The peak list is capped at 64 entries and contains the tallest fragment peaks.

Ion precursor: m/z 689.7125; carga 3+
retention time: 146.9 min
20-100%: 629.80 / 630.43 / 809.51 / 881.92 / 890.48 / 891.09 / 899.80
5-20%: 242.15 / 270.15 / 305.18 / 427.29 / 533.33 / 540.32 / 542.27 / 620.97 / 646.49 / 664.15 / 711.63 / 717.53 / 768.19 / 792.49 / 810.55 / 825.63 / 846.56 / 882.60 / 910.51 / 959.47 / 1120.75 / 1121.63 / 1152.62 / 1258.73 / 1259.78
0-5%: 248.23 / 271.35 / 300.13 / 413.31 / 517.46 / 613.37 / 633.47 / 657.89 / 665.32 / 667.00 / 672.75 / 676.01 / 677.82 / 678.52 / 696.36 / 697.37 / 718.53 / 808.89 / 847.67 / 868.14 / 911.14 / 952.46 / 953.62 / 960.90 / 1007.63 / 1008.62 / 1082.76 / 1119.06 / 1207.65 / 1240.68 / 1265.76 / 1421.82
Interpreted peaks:
y2	248.23
y3	305.18
y5	533.33
y6	646.49
y7	717.53
y8	846.56
y9	959.47
y12	1258.73
y12 2+	629.80
y17 2+	899.80
b2	270.15
b6	696.36
b7	809.51
b12 2+	676.01
b13	1421.82
b13 2+	711.63
b14 2+	768.19
b15 2+	825.63
b16 2+	881.92
b17 2+	910.51
y12-H2O	1240.68
y12-H2O 2+	620.97
y17-H2O 2+	890.48
b12-H2O 2+	667.00
y7 isotope	718.53
b7 isotope	810.55
y8 isotope	847.67
y12 isotope	1259.78
Likeliest peptide: (+57.02)-IVPISEIPSDLEAIDIGTK
Certainty: 0.65
Neutral mass: 2066.116 Da

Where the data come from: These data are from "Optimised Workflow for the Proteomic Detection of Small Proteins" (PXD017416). Species: Bacillus subtilis subsp. subtilis str. 168. Sample details: strain: 168 trp+; material: cells; extract: Lys-C digest; method: LTQ Orbitrap Elite, CID. Fragmentation type: CID. Low-resolution MS/MS; allow 0.5 m/z on fragment masses.